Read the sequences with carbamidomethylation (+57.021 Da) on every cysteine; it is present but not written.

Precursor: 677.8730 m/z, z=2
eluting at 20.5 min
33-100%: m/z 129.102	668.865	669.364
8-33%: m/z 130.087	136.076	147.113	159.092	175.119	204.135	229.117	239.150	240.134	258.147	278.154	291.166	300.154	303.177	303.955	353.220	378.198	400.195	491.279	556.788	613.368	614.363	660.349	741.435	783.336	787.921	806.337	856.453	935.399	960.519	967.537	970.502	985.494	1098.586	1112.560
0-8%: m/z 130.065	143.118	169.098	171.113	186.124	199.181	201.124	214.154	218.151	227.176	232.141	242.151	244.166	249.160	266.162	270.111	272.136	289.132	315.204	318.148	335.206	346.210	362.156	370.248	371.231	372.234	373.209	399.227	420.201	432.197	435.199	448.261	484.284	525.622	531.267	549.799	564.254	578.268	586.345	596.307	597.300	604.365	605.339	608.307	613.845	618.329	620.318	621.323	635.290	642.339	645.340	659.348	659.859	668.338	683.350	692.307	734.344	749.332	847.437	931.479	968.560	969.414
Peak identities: {"precursor-NH3++": 669.364, "precursor-H2O++": 668.865, "y1-H2O": 129.102, "b2-NH3": 240.134, "y10": 1098.586, "b2-H2O": 239.150, "y1": 147.113, "y4": 378.198, "y9": 985.494, "y7": 741.435, "y1-NH3": 130.087, "y2": 204.135, "y3": 291.166, "y5": 491.279, "b8-NH3": 960.519, "b3-NH3": 353.220, "y8": 856.453, "b7-NH3": 847.437, "internal LS": 201.124, "b3": 370.248, "y6": 604.365, "y11-NH3++": 605.339, "y10++": 549.799, "b5-H2O": 596.307, "y2-H2O": 186.124, "y11++": 613.845, "b6-NH3": 734.344, "internal KIE": 371.231, "internal LL-CO": 199.181, "internal LL": 227.176}
ID: QKIEDHLLSSGK (99%)
Modified residues: none; Backbone bonds with an ion: 11 of 11; Species: Homo sapiens; Observed mass: 1353.731 Da

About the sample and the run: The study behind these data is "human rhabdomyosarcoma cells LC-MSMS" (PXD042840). Taxon: Homo sapiens. Protease for the digest: trypsin. The instrument was Q Exactive HF, and the fragmentation method was HCD.